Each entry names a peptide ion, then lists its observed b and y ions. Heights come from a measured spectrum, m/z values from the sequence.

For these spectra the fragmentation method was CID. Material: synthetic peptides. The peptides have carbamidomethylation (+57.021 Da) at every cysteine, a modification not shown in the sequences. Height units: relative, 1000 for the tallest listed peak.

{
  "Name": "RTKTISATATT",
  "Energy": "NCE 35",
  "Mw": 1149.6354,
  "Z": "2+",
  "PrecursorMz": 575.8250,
  "mz_values": [221.113, 258.156, 292.150, 379.730, 386.251, 430.253, 447.251, 464.235, 465.772, 487.299, 516.296, 551.267, 600.383, 687.415, 758.452, 765.399, 859.500, 930.537, 1031.584],
  "intensity_values": [46, 15, 46, 15, 62, 31, 46, 92, 277, 46, 1000, 123, 185, 92, 138, 31, 108, 246, 92],
  "ann": ["y2", "b2", "y3", "b7++", "b3", "b8++", "y9++", "y5", "b9++", "b4", "b10++", "y6", "b5", "b6", "b7", "y8", "b8", "b9", "b10"]
}

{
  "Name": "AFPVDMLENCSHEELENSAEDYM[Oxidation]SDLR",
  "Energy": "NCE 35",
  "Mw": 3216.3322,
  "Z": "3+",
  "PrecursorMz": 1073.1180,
  "mz_values": [316.166, 400.684, 415.234, 458.197, 490.262, 522.719, 558.237, 601.753, 637.297, 661.301, 701.300, 723.296, 765.821, 774.385, 779.838, 800.361, 830.343, 844.359, 886.885, 903.428, 908.881, 915.388, 951.406, 977.410, 1008.427, 1017.471, 1020.926, 1044.430, 1051.943, 1087.462, 1100.942, 1115.467, 1151.983, 1157.963, 1177.502, 1202.499, 1209.497, 1222.484, 1264.534, 1279.026, 1291.028, 1316.542, 1344.547, 1364.546, 1401.593, 1402.060, 1408.062, 1445.585, 1451.594, 1465.576, 1500.121, 1522.118, 1530.635, 1558.669, 1573.655, 1659.678, 1687.712, 1772.762, 1901.804],
  "intensity_values": [29, 14, 29, 58, 116, 29, 43, 58, 188, 87, 58, 101, 116, 72, 101, 333, 145, 87, 203, 72, 87, 667, 275, 43, 536, 116, 130, 928, 1000, 159, 87, 478, 348, 232, 29, 261, 246, 188, 29, 217, 174, 348, 159, 333, 130, 275, 87, 203, 87, 43, 246, 217, 116, 101, 29, 159, 29, 29, 116],
  "ann": ["b3", "y6++", "b4", "y7++", "y4", "y8++", "y9++", "y10++", "y5", "b6", "b12++", "y12++", "b13++", "b7", "y13++", "y6", "b14++", "y14++", "b15++", "b8", "y15++", "y7", "b16++", "y16++", "b17++", "b9", "y17++", "y8", "b18++", "b19++", "y18++", "y9", "b20++", "y19++", "b10", "y10", "b21++", "y20++", "b11", "y21++", "b22++", "y11", "y22++", "b23++", "b12", "y23++", "b24++", "y12", "y24++", "b25++", "y25++", "b26++", "b13", "y13", "y26++", "b14", "y14", "b15", "b16"]
}

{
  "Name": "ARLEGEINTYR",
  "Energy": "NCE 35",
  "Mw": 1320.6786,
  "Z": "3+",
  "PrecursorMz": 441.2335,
  "mz_values": [175.119, 228.146, 277.140, 328.672, 333.682, 338.182, 341.230, 385.214, 426.714, 470.272, 492.759, 527.294, 553.273, 574.291, 656.336, 666.357, 769.420, 883.463],
  "intensity_values": [40, 30, 160, 210, 250, 110, 10, 1000, 20, 70, 160, 30, 630, 10, 740, 50, 160, 20],
  "ann": ["y1", "b2", "y4++", "b6++", "y5++", "y2", "b3", "b7++", "y7++", "b4", "b9++", "b5", "y4", "b10++", "b6", "y5", "b7", "b8"]
}

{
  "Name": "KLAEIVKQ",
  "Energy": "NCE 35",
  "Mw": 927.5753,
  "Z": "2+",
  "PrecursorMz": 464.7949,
  "mz_values": [147.076, 242.186, 275.171, 313.223, 374.240, 391.760, 400.747, 442.266, 487.324, 555.350, 616.366, 654.419, 687.404, 782.513, 800.488],
  "intensity_values": [438, 125, 188, 62, 312, 250, 188, 250, 125, 250, 125, 625, 688, 1000, 688],
  "ann": ["y1", "b2", "y2", "b3", "y3", "b7++", "y7++", "b4", "y4", "b5", "y5", "b6", "y6", "b7", "y7"]
}

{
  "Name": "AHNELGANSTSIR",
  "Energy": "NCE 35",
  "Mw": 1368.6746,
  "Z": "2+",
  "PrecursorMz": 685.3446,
  "mz_values": [209.103, 323.146, 339.182, 375.235, 452.189, 476.283, 563.315, 565.273, 622.294, 649.826, 677.358, 693.331, 748.395, 805.416, 807.374, 894.406, 918.500, 995.454, 1047.543, 1082.486, 1161.586, 1195.570],
  "intensity_values": [167, 100, 33, 50, 250, 67, 133, 450, 183, 417, 883, 67, 167, 1000, 117, 83, 567, 50, 267, 33, 983, 67],
  "ann": ["b2", "b3", "y6++", "y3", "b4", "y4", "y5", "b5", "b6", "y12++", "y6", "b7", "y7", "y8", "b8", "b9", "y9", "b10", "y10", "b11", "y11", "b12"]
}

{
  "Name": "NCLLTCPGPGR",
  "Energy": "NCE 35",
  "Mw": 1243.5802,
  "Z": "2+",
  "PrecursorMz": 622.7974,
  "mz_values": [275.081, 329.193, 386.215, 388.165, 483.267, 485.761, 501.249, 565.776, 602.297, 643.298, 744.346, 762.327, 857.430, 916.402, 970.514, 1013.454],
  "intensity_values": [90, 20, 20, 120, 260, 1000, 90, 30, 180, 470, 330, 70, 140, 20, 110, 150],
  "ann": ["b2", "y3", "y4", "b3", "y5", "y9++", "b4", "y10++", "b5", "y6", "y7", "b6", "y8", "b8", "y9", "b9"]
}

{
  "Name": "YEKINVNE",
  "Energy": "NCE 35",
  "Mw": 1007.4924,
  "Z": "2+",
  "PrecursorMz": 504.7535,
  "mz_values": [148.060, 262.103, 293.113, 361.172, 374.205, 421.208, 423.222, 431.227, 475.215, 534.292, 588.299, 648.335, 716.394, 747.404, 845.436, 861.446],
  "intensity_values": [80, 500, 590, 100, 30, 130, 330, 480, 150, 170, 100, 150, 1000, 780, 100, 430],
  "ann": ["y1", "y2", "b2", "y3", "b6++", "b3", "y7++", "b7++", "y4", "b4", "y5", "b5", "y6", "b6", "y7", "b7"]
}

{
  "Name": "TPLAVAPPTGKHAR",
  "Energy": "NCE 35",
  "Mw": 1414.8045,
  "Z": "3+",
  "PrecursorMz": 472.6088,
  "mz_values": [175.119, 199.108, 246.156, 284.669, 312.192, 383.215, 432.246, 467.764, 482.297, 517.306, 552.817, 553.334, 568.331, 585.835, 609.359, 621.354, 657.886, 669.379, 766.432, 863.485],
  "intensity_values": [30, 80, 20, 20, 150, 330, 490, 80, 70, 1000, 560, 510, 30, 30, 750, 50, 20, 30, 110, 30],
  "ann": ["y1", "b2", "y2", "y5++", "b3", "y3", "y8++", "y9++", "b5", "b11++", "y11++", "b6", "y5", "b12++", "y12++", "b13++", "y13++", "y6", "y7", "y8"]
}

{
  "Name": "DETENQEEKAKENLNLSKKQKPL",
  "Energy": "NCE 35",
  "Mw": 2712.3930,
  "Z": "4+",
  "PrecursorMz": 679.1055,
  "mz_values": [229.155, 245.077, 346.124, 580.356, 613.403, 623.370, 641.896, 666.385, 706.417, 709.071, 741.498, 743.705, 747.085, 770.464, 786.391, 790.099, 805.983, 823.782, 828.530, 829.089, 829.879, 861.440, 870.031, 886.900, 934.552, 941.614],
  "intensity_values": [40, 30, 10, 30, 170, 40, 120, 50, 50, 20, 80, 10, 310, 20, 30, 280, 40, 1000, 30, 120, 90, 10, 40, 10, 10, 10],
  "ann": ["y2", "b2", "b3", "y15+++", "y5", "y16+++", "y11++", "y17+++", "y12++", "y18+++", "y6", "b19+++", "y19+++", "y13++", "b20+++", "y20+++", "y14++", "y21+++", "y7", "b21+++", "b14++", "b22+++", "y15++", "b15++", "y16++", "y8"]
}

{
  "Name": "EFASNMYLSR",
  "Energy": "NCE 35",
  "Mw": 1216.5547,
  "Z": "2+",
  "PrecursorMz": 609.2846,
  "mz_values": [175.119, 262.151, 277.118, 348.155, 375.235, 392.195, 435.187, 471.229, 538.298, 544.763, 549.230, 669.339, 680.271, 783.382, 843.334, 870.414, 941.451, 956.418, 1043.450, 1088.519],
  "intensity_values": [43, 521, 96, 53, 638, 32, 74, 170, 1000, 53, 43, 521, 74, 362, 43, 426, 394, 74, 32, 21],
  "ann": ["y1", "y2", "b2", "b3", "y3", "y6++", "b4", "y8++", "y4", "y9++", "b5", "y5", "b6", "y6", "b7", "y7", "y8", "b8", "b9", "y9"]
}

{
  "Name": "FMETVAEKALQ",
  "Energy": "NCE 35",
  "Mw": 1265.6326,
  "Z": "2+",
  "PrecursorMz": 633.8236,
  "mz_values": [260.160, 279.116, 331.198, 408.159, 430.248, 459.293, 494.769, 504.247, 509.206, 560.289, 588.335, 608.275, 659.372, 679.312, 758.441, 808.355, 859.488, 936.450, 988.531, 1007.487, 1119.571, 1120.571],
  "intensity_values": [70, 110, 30, 100, 20, 190, 30, 60, 100, 170, 330, 430, 1000, 80, 220, 80, 230, 60, 260, 200, 80, 700],
  "ann": ["y2", "b2", "y3", "b3", "y8++", "y4", "y9++", "b9++", "b4", "y10++", "y5", "b5", "y6", "b6", "y7", "b7", "y8", "b8", "y9", "b9", "y10", "b10"]
}